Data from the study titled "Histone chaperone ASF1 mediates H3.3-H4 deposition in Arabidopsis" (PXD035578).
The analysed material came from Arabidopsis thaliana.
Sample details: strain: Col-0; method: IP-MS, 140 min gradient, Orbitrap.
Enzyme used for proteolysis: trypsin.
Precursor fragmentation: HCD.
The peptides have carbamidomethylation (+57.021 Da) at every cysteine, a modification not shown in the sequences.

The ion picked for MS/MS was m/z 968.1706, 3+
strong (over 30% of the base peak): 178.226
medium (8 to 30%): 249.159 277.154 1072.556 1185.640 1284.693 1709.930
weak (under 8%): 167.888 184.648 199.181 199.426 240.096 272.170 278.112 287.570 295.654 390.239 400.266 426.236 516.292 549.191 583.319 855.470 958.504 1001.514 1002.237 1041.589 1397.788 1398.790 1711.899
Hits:
* LYLSEQTDGSVPNTLVIANCEVVKPR | highly likely, 90%
Modifications: only the fixed ones; Elemental formula: C126H208N34O42S; Theoretical neutral mass: 2901.4906 Da; Explained intensity: 38%; Cleavages seen: 10 of 25; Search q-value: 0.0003; Species: Arabidopsis thaliana; Order not shown by the fragments: L1-Y2, S4-V11, P12-T14, N19-V23, P25-R26
Explained peaks: y2 +PR = 272.17, y3 +K = 400.27, y8 = 1001.51, y9 +A = 1072.56, y10 +I = 1185.64, y11 +V = 1284.69, y12 +L = 1397.79, y15 +PNT = 1709.93, y15++ = 855.47, b2 +LY = 277.15, b3 +L = 390.24, a2 = 249.16, int(PNTL) = 426.24, y12 iso1 = 1398.79